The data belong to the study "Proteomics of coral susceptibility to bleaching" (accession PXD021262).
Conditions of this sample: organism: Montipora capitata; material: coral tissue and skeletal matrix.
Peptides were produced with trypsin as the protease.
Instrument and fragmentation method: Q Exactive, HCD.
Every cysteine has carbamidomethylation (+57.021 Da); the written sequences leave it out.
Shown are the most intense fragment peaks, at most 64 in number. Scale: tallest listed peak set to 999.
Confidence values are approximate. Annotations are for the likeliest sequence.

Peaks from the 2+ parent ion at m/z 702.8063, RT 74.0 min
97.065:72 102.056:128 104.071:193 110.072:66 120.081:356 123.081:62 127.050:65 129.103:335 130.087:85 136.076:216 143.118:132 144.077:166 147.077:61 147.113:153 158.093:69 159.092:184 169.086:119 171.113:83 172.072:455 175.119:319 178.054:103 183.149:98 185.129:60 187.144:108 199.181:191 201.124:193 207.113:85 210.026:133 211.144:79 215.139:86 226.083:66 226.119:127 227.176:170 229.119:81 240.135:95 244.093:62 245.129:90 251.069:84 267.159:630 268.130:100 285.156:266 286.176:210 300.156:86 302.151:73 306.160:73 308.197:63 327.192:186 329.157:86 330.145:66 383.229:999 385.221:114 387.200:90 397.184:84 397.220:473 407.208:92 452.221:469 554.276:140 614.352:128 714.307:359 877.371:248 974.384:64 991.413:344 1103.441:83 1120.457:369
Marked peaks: 175.119 y1; 306.160 y2; 407.208 y3; 554.276 y4; 714.307 y5; 877.371 y6; 991.413 y7; 1120.457 y8; 172.072 b2; 285.156 b3; 158.093 y1-NH3; 974.384 y7-NH3; 268.130 b3-NH3; 144.077 a2; 300.156 int(GLE); 102.056 imm(E); 120.081 imm(F); 136.076 imm(Y)
Matches:
1. NGLENYCFTMR, probability 99%
Modified residues: only the fixed ones
Chemical formula: C59H89N17O19S2
Calculated mass: 1403.5962 Da
Mass error: +1.3 ppm
Share of listed intensity explained: 35%
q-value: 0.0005
Order not shown by the fragments: N1-G2